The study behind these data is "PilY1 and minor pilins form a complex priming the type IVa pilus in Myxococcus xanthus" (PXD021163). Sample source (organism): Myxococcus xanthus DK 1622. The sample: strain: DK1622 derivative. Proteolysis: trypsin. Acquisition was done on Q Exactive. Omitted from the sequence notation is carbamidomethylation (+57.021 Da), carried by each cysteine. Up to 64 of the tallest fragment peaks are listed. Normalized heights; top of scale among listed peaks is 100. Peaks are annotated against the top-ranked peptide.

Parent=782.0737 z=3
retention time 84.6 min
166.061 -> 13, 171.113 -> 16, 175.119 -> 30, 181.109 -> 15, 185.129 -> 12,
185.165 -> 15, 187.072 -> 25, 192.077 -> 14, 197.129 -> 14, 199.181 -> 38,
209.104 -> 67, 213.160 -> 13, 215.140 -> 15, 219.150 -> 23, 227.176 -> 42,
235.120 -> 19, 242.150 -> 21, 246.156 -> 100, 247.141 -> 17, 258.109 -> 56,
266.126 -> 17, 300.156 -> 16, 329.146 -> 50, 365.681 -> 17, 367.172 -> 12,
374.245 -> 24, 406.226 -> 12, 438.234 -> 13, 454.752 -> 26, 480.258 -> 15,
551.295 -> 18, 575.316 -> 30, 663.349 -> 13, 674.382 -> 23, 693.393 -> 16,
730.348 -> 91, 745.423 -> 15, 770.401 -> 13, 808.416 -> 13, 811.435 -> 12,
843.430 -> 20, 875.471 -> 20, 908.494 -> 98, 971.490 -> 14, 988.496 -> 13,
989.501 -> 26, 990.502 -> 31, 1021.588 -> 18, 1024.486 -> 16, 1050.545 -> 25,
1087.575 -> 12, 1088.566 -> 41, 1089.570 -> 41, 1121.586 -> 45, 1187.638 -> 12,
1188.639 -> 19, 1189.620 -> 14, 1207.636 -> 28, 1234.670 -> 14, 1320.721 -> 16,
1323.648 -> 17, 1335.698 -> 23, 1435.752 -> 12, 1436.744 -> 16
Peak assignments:
- y1 +R, 175.119
- y2 +A, 246.156
- y5 +TID, 575.316
- y6 +V, 674.382
- y7 +H, 811.435
- y7++, 406.226
- y8 +P, 908.494
- y8++, 454.752
- y9 +L, 1021.588
- y11 +GE, 1207.636
- y12 +L, 1320.721
- y13 +D, 1435.752
- b2 +AH, 209.104
- b3 +G, 266.126
- b4 +T, 367.172
- b5 +L, 480.258
- b6 +A, 551.295
- b11, 1024.486
- b14 +LGE, 1323.648
- b15 +L, 1436.744
- y11-H2O, 1189.620
- a2, 181.109
- int. LAG, 242.150
- int. LGE, 300.156
- int. PHVTID, 663.349
Call: AHGTLAGMGLDLGELPHVTIDAR (confidence 99%)
Mods: none
Precursor error: -0.5 ppm
Share of listed intensity explained: 41%
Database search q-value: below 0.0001
Protein: Chromosome segregation protein SMC (MXAN_5580, Q1D0V4)
Location: 291-313
Protein's organism: Myxococcus xanthus
Observed mass: 2343.199 Da
Residues whose order the peaks leave open: A1-H2, G7-L10, G13-E14, T19-D21